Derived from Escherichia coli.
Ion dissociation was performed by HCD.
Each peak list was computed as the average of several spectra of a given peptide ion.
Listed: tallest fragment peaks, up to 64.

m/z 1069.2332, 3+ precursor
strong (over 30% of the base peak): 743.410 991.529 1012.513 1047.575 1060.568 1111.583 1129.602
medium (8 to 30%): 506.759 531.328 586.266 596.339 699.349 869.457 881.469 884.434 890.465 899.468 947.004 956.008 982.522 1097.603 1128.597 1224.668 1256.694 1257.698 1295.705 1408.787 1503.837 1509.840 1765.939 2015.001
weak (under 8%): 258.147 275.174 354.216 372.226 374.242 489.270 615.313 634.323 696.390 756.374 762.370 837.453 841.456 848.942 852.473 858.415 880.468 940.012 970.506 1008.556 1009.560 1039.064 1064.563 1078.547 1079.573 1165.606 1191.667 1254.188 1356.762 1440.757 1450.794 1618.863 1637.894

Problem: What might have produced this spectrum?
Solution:
- SDVFHLGLTKNDLQGATLAIVPGDPDRVEK - 99%

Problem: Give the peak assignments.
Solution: {"258.147": "y2-H2O", "506.759": "y9(2+)", "531.328": "y4", "586.266": "b5", "696.390": "y13-NH3(2+)", "699.349": "b6", "743.410": "y6", "756.374": "b7", "841.456": "a8", "848.942": "b16(2+)", "869.457": "b8", "890.465": "b17-H2O(2+)", "899.468": "b17(2+)", "947.004": "b18-H2O(2+)", "956.008": "b18(2+)", "970.506": "b9", "982.522": "b19-H2O(2+)", "991.529": "b19(2+)", "1012.513": "y9", "1039.064": "b20-H2O(2+)", "1097.603": "b21(2+)", "1111.583": "y10", "1224.668": "y11", "1254.188": "y24(2+)", "1295.705": "y12", "1408.787": "y13", "1440.757": "b13", "1509.840": "y14", "1637.894": "y16"}